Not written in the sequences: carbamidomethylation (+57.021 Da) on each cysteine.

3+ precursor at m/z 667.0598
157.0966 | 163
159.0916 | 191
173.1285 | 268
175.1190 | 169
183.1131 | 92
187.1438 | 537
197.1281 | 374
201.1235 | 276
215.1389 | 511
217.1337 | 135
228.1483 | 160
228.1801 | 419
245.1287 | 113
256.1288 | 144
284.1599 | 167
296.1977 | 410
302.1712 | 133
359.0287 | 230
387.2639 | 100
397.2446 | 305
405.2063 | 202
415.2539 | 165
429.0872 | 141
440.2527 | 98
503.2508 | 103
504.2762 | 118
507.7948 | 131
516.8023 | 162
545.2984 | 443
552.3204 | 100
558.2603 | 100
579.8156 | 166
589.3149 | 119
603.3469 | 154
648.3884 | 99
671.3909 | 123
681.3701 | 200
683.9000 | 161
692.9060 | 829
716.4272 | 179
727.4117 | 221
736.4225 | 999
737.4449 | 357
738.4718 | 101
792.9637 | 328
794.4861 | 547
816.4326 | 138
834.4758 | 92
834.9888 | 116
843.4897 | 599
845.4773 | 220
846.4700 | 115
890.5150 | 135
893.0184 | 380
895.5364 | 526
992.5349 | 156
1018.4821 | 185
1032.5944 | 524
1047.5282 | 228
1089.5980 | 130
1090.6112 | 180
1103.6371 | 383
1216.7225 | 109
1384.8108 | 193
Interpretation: LTVTISPALAHTGPGPVLVR
Probability: 0.99
Modified residues: none
Mass error: -2.5 ppm
Backbone bonds with an ion: 11 of 19
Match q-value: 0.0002
Source protein: Hormone-sensitive lipase (LIPE, A0A5F5PSX1)
Location: 604-623
Protein's organism: Equus caballus
Precursor neutral mass: 1998.158 Da
Order not fixed by the main ion series: L1-T2, P7-A8, G13-V19
Fragment matches:
157.0966 | 163 [n/a]
159.0916 | 191 [n/a]
173.1285 | 268 [internal TV-CO]
175.1190 | 169 [y1]
183.1131 | 92 [internal TV-H2O]
187.1438 | 537 [a2]
197.1281 | 374 [b2-H2O]
201.1235 | 276 [internal TV]
215.1389 | 511 [b2]
217.1337 | 135 [n/a]
228.1483 | 160 [n/a]
228.1801 | 419 [n/a]
245.1287 | 113 [n/a]
256.1288 | 144 [internal SPA]
284.1599 | 167 [internal TVT-H2O]
296.1977 | 410 [b3-H2O]
302.1712 | 133 [internal TVT]
359.0287 | 230 [n/a]
387.2639 | 100 [n/a]
397.2446 | 305 [b4-H2O]
405.2063 | 202 [n/a]
415.2539 | 165 [b4]
429.0872 | 141 [n/a]
440.2527 | 98 [n/a]
503.2508 | 103 [n/a]
504.2762 | 118 [n/a]
507.7948 | 131 [y10-H2O++]
516.8023 | 162 [y10++]
545.2984 | 443 [n/a]
552.3204 | 100 [y11++]
558.2603 | 100 [n/a]
579.8156 | 166 [n/a]
589.3149 | 119 [n/a]
603.3469 | 154 [b12++]
648.3884 | 99 [n/a]
671.3909 | 123 [n/a]
681.3701 | 200 [n/a]
683.9000 | 161 [y14-H2O++]
692.9060 | 829 [y14++]
716.4272 | 179 [n/a]
727.4117 | 221 [y15-H2O++]
736.4225 | 999 [y15++]
737.4449 | 357 [n/a]
738.4718 | 101 [n/a]
792.9637 | 328 [y16++]
794.4861 | 547 [y8]
816.4326 | 138 [n/a]
834.4758 | 92 [y17-H2O++]
834.9888 | 116 [n/a]
843.4897 | 599 [y17++]
845.4773 | 220 [n/a]
846.4700 | 115 [n/a]
890.5150 | 135 [n/a]
893.0184 | 380 [y18++]
895.5364 | 526 [y9]
992.5349 | 156 [n/a]
1018.4821 | 185 [n/a]
1032.5944 | 524 [y10]
1047.5282 | 228 [n/a]
1089.5980 | 130 [n/a]
1090.6112 | 180 [n/a]
1103.6371 | 383 [y11]
1216.7225 | 109 [y12]
1384.8108 | 193 [y14]
Apparently also in the isolation window: VGSPFELVVSGNK [z=2] - b2 (157.0966), y4 (405.2063), y5 (504.2762), y7 (716.4272), y8 (845.4773), y9 (992.5349), y10 (1089.5980)

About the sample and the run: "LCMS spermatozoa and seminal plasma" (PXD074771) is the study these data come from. The sample originates from Equus caballus. Enzyme used for proteolysis: trypsin. How were the spectra acquired? On Q Exactive HF, using HCD.